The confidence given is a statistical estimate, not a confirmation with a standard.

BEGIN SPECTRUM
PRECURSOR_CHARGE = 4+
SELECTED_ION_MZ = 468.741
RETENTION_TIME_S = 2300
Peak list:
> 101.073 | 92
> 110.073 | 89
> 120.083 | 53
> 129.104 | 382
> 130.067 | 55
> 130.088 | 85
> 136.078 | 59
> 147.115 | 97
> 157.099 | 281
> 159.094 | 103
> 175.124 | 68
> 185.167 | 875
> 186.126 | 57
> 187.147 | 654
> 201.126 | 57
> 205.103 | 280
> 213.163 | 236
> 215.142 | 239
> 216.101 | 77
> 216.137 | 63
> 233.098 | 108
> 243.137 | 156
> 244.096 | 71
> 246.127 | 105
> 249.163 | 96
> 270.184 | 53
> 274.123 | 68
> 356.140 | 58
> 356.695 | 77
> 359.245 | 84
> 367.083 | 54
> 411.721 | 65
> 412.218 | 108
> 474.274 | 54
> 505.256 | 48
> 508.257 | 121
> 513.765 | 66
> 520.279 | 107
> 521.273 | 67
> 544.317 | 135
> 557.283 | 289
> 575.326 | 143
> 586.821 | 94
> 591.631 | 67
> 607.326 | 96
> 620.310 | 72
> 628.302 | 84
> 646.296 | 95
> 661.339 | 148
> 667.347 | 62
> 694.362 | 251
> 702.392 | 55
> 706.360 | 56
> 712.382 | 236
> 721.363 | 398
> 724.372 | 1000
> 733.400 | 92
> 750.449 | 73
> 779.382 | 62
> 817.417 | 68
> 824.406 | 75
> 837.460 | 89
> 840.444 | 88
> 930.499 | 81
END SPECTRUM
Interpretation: VSKDDTLSWQHTDAIR, 0.90
Modifications: none | Monoisotopic mass: 1870.9173 Da | Explained intensity: 18% | Backbone bonds with an ion: 10 of 15 | Measured neutral mass: 1870.935 Da
Ion assignments: 557.283 y_9 2+, 712.382 y_6, 575.326 y_5, 159.094 immonium W, 101.073 immonium Q, 110.073 immonium H, 840.444 y_7, 628.302 b_6-H2O, 359.245 y_3, 356.695 y_6 2+, 175.124 y_1, 591.631 y_15 3+, 513.765 y_8 2+, 411.721 y_7-H2O 2+, 779.382 y_13 2+, 474.274 y_4, 505.256 y_8-NH3 2+
Probably mixed in: VIGFGTNTK, charge 2, m/z 468.77; its peaks: 147.115 y_1, 213.163 b_2, 270.184 b_3, 520.279 y_5, 667.347 y_6, 724.372 y_7, 837.460 y_8

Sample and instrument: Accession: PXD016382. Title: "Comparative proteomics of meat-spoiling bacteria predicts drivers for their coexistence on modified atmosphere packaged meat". The proteins had been digested by trypsin. The fragmentation method was HCD, and the measurements were made on Q Exactive HF-X.